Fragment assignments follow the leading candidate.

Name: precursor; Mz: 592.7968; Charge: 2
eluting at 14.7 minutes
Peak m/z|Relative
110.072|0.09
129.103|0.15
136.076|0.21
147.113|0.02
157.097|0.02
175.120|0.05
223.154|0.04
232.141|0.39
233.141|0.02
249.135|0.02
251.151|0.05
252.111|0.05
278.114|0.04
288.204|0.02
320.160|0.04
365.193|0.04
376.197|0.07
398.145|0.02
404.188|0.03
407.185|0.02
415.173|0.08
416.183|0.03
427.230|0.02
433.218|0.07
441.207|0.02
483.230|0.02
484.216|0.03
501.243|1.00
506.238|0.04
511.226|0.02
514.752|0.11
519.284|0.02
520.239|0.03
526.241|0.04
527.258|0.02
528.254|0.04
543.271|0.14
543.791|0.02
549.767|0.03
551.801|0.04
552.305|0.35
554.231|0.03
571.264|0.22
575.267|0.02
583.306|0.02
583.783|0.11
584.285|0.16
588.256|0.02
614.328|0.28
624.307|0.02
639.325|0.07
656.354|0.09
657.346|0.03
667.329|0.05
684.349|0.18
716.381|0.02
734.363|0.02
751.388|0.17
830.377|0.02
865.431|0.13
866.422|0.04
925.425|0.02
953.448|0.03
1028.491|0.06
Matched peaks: 110.072 (imm(H)); 129.103 (a2); 136.076 (imm(Y)); 157.097 (b2); 175.120 (y1); 223.154 (int(HI-CO)); 232.141 (y2); 251.151 (int(HI)); 252.111 (int(NH)); 278.114 (int(YN)); 320.160 (b3); 365.193 (int(NHI)); 376.197 (y7^2); 404.188 (y4); 415.173 (int(YNH)); 433.218 (y8^2); 483.230 (y5-H2O); 484.216 (y5-NH3); 501.243 (y5); 506.238 (y9-NH3^2); 514.752 (y9^2); 528.254 (int(YNHI)); 543.271 (a5); 571.264 (b5); 584.285 (prec-NH3^2); 614.328 (y6); 656.354 (a6); 667.329 (b6-NH3); 684.349 (b6); 734.363 (y7-NH3); 751.388 (y7); 865.431 (y8); 953.448 (b9); 1028.491 (y9)
Peptide: GVYNHIPGDGR 99%
Mods: none | Mass error: +4.7 ppm | Share of listed intensity explained: 78% | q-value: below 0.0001 | Measured neutral mass: 1183.579 Da

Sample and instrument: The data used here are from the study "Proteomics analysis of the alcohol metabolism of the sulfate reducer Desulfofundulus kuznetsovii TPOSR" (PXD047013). Sampled organism(s): Desulfofundulus sp. TPOSR. Sample conditions: strain: TPOSR (DSM 110707); genome: GCF_011393055.1; material: cells; treatment: lactate (20 mM) as electron donor; time: mid-exponential phase. Digestion protease: trypsin. Acquired on Orbitrap Exploris 480 with HCD.